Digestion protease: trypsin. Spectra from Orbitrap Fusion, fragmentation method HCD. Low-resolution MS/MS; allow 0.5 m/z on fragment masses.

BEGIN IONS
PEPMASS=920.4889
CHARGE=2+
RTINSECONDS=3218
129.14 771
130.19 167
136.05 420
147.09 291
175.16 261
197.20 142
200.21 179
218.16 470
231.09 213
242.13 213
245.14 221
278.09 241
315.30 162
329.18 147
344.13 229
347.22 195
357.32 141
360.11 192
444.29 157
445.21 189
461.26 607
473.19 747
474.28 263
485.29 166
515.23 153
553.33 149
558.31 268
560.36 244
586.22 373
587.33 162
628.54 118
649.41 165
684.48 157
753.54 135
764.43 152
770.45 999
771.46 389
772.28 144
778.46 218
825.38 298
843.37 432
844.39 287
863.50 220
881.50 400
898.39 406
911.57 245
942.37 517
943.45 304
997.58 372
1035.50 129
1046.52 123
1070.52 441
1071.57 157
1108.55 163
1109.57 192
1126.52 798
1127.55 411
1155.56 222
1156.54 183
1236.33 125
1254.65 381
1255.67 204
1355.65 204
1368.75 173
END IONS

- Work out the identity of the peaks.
  y1 +K = 147.09 | y2 +A = 218.16 | y3 +E = 347.22 | y4 +N = 461.26 | y5 +V = 560.36 | y7 +PL = 770.45 | y8 +Q = 898.39 | y9 +V = 997.58 | y10 +E = 1126.52 | y11 +K = 1254.65 | y12(2+) +L = 684.48 | b3 +IDD = 344.13 | b4 +E = 473.19 | b5 +L = 586.22 | b7 +KE = 843.37 | b8 +V = 942.37 | b9 +Q = 1070.52 | y1-H2O = 129.14 | y2-H2O = 200.21 | y3-H2O = 329.18 | y10-H2O = 1108.55 | y10-NH3 = 1109.57 | b7-H2O = 825.38 | a4 = 445.21 | a5 = 558.31 | p-H2O(2+) = 911.57 | b4 M+1 = 474.28 | b5 M+1 = 587.33 | y7 M+1 = 771.46 | b7 M+1 = 844.39 | b8 M+1 = 943.45 | b9 M+1 = 1071.57 | y10 M+1 = 1127.55 | y11 M+1 = 1255.67

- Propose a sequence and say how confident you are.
  IDDELKEVQPLVNEAK
Estimated probability: 99%
Close rivals: -

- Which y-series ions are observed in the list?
  y1, y2, y3, y4, y5, y7, y8, y9, y10, y11 and y12.

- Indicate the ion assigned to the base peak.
  At m/z 770.45 the ion is y7, which denotes the last 7 residues (PLVNEAK), charge 1+.